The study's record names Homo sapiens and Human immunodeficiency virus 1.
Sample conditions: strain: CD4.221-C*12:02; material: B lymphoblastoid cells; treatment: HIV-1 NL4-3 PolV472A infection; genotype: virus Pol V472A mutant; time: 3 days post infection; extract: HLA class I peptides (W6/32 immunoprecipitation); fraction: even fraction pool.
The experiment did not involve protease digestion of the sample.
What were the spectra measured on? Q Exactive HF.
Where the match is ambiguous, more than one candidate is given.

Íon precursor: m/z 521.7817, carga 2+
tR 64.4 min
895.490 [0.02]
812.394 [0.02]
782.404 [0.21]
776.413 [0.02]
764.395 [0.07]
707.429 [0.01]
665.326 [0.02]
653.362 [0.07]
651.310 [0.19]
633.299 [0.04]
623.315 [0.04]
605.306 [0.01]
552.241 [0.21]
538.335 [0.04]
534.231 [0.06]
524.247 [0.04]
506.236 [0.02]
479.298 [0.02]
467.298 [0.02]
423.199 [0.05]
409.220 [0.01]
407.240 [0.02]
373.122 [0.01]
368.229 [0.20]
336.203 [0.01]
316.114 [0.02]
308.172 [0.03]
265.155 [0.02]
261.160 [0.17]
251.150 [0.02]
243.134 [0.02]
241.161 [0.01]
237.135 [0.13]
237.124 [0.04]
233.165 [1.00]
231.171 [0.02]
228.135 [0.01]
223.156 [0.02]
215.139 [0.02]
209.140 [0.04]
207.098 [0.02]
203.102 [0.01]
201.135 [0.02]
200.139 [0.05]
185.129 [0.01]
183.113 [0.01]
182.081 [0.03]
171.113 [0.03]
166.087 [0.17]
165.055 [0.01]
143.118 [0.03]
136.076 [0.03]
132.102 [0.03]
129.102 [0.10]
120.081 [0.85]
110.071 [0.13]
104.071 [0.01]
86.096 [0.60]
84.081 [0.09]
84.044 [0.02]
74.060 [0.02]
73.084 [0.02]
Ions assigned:
a2: 233.165
imm. F: 120.081
imm. L/I: 86.096
y7: 782.404
y3: 368.229
b2: 261.160
imm. H: 110.071
internal VH: 237.135
y7-H2O: 764.395
y6: 653.362
internal DAVH: 423.199
y5: 538.335
internal VH-CO: 209.140
internal AV: 171.113
y1: 132.102
internal AVH: 308.172
internal AV-CO: 143.118
y8: 895.490
imm. E-H2O: 84.044
y4: 467.298
internal AVHV: 407.240
internal IE: 243.134
y2: 231.171
internal IE-CO: 215.139
internal EDA: 316.114
b7: 812.394
internal VHV: 336.203
Proposed peptides:
- FIEDAVHVL (secure)
Modifications: none; Formula: C49H75N11O14; Error: -0.6 ppm